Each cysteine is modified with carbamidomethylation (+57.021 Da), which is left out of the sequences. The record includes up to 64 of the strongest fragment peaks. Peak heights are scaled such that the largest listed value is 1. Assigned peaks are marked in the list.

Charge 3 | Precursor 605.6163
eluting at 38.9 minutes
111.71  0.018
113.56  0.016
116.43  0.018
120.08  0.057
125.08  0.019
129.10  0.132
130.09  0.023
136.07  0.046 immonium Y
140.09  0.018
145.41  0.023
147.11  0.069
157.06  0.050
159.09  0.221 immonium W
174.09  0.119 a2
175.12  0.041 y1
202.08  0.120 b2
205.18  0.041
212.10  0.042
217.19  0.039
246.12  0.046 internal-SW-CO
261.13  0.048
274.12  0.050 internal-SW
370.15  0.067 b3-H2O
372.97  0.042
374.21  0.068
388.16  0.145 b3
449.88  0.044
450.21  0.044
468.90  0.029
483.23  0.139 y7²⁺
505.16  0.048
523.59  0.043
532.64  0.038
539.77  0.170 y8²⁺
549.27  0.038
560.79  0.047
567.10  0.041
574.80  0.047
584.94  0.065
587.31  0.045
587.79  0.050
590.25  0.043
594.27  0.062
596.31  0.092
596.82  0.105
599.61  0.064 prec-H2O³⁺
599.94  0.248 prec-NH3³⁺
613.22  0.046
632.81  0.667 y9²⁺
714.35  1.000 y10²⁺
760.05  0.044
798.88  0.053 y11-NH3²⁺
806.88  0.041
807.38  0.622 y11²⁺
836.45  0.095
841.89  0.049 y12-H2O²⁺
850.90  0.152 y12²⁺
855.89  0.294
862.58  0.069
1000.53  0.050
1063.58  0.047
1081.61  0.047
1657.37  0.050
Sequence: NSWYWLYENRNNR - high
Elemental formula: C82H111N25O23 | Calculated monoisotopic mass: 1813.8285 Da | Intensity explained: 63% | Cleavages seen: 7 of 12 | Measured neutral mass: 1813.827 Da

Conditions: Experimental condition: run type: standard. MS/MS fragmentation: HCD. The sample consists of synthetic peptides.